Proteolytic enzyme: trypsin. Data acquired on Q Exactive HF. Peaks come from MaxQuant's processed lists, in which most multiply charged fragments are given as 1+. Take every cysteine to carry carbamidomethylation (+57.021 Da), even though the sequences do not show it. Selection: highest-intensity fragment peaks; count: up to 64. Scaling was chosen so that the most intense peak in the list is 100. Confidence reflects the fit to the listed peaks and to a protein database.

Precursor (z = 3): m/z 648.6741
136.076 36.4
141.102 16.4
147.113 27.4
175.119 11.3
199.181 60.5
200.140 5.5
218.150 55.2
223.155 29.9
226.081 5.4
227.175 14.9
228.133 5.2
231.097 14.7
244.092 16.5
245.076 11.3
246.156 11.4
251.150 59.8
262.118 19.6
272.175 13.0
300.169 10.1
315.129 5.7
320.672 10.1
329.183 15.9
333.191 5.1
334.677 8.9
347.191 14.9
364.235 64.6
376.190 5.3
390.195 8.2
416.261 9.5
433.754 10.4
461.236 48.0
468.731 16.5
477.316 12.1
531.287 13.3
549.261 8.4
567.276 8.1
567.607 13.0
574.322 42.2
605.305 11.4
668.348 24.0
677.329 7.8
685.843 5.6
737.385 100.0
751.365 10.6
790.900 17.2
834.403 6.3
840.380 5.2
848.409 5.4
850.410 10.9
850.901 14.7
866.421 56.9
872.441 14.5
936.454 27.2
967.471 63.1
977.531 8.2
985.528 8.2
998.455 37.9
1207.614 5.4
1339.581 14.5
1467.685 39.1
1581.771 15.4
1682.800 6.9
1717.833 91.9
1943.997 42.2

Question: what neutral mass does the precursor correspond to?
That works out to 1943.000 Da: (m/z − 1.00728) × 3.

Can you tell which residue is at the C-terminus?
That is lysine (K).

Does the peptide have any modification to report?
No.

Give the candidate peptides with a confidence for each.
ILHLKDEQTEYLNEAK, high

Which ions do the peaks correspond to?
136.076 Imm-Y | 147.113 y1 | 199.181 a2 | 200.140 y2-H2O | 218.150 y2 | 223.155 internal LH-CO | 226.081 internal NE-H2O | 227.175 b2 | 228.133 internal LN | 231.097 internal TE | 244.092 internal NE | 245.076 internal DE | 251.150 internal LH | 315.129 internal NEA | 329.183 y3-H2O | 347.191 y3 | 364.235 b3 | 461.236 y4 | 477.316 b4 | 531.287 b9-NH3^2 | 574.322 y5 | 677.329 b11-NH3^2 | 685.843 b11^2 | 737.385 y6 | 790.900 y13^2 | 848.409 y7-H2O | 850.410 y14-H2O^2 | 850.901 y14-NH3^2 | 866.421 y7 | 967.471 y8 | 977.531 b8 | 1207.614 b10 | 1339.581 y11 | 1467.685 y12 | 1717.833 y14 | 1943.997 prec